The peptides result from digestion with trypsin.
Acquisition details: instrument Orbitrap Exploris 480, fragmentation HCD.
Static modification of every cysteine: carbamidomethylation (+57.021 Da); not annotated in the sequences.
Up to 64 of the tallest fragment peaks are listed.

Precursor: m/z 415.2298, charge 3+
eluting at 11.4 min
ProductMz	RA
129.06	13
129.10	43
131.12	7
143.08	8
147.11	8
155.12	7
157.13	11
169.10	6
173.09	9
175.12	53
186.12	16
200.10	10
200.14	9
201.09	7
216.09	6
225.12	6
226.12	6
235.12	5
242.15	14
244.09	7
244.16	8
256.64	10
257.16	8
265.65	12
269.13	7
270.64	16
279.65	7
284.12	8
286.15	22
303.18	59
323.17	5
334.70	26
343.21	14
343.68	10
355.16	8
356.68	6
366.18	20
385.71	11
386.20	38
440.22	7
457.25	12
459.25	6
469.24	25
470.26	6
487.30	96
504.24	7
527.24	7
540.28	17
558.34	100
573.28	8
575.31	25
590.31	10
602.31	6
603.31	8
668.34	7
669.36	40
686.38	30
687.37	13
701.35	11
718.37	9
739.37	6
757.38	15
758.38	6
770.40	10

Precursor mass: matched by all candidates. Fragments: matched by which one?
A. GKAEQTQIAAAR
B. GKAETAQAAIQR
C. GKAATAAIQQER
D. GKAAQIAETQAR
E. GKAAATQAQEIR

Answer: B
Matched b and y fragment ions: 4 for A, 12 for B, 3 for C, 3 for D and 3 for E.

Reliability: firm, 99%
Explained peaks:
  143.08 internal AA
  169.10 b2-NH3
  173.09 internal TA
  175.12 y1
  186.12 b2
  200.10 internal AQ
  200.14 internal KA
  201.09 internal AE
  235.12 b5-H2O²⁺
  242.15 internal IQ
  244.16 y4²⁺
  257.16 b3
  270.64 b6-H2O²⁺
  279.65 b6²⁺
  286.15 y2-NH3
  303.18 y2
  343.68 b7²⁺
  386.20 b4
  469.24 b5-H2O
  470.26 y4-NH3
  487.30 y4
  540.28 b6-H2O
  558.34 y5
  668.34 b7-H2O
  669.36 y6-NH3
  686.38 y6
  739.37 b8-H2O
  757.38 b8